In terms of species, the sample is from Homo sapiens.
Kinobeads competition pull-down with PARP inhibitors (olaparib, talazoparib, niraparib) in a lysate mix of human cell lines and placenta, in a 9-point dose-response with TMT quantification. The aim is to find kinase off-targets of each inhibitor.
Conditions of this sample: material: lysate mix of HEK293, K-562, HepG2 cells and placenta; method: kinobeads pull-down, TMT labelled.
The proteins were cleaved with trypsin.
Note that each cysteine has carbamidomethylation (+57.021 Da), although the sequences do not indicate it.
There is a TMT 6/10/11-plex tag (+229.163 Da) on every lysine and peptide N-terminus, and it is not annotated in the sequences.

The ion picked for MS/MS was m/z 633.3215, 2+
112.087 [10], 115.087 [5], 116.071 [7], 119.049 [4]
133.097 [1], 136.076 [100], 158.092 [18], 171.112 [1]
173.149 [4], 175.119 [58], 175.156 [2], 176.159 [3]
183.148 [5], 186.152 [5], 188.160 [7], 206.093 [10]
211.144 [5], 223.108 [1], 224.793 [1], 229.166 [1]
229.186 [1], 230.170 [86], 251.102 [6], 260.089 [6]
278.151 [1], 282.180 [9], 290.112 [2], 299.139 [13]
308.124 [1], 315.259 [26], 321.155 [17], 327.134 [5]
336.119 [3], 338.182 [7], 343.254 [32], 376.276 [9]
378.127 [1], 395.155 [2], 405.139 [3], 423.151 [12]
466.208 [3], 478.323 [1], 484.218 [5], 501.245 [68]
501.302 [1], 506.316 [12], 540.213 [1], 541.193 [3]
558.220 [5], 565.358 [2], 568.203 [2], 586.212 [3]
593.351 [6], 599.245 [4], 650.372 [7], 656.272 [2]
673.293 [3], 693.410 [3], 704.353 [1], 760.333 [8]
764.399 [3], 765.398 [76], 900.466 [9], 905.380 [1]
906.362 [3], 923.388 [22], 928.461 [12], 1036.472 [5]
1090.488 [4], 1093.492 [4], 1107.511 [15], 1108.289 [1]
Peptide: IYSGDYYR, probability 70%; else LYSGDYYR, probability 30%
The I/L forms fit the peaks equally well.
Neutral mass: 1264.628 Da
Fragment ions (first sequence): [(175.119, "y1"), (338.182, "y2"), (501.245, "y3"), (673.293, "y5"), (760.333, "y6"), (923.388, "y7"), (343.254, "b1"), (506.316, "b2"), (593.351, "b3"), (650.372, "b4"), (765.398, "b5"), (928.461, "b6"), (158.092, "y1-NH3"), (321.155, "y2-NH3"), (484.218, "y3-NH3"), (599.245, "y4-NH3"), (656.272, "y5-NH3"), (905.380, "y7-H2O"), (906.362, "y7-NH3"), (315.259, "a1"), (478.323, "a2"), (565.358, "a3"), (900.466, "a6"), (223.108, "internal YS-CO"), (251.102, "internal YS"), (260.089, "internal SGD"), (290.112, "internal YSG-H2O"), (299.139, "internal YY-CO"), (308.124, "internal YSG"), (327.134, "internal YY"), (336.119, "internal GDY"), (423.151, "internal YSGD"), (112.087, "imm R-NH3"), (136.076, "imm Y"), (230.170, "whole tag")]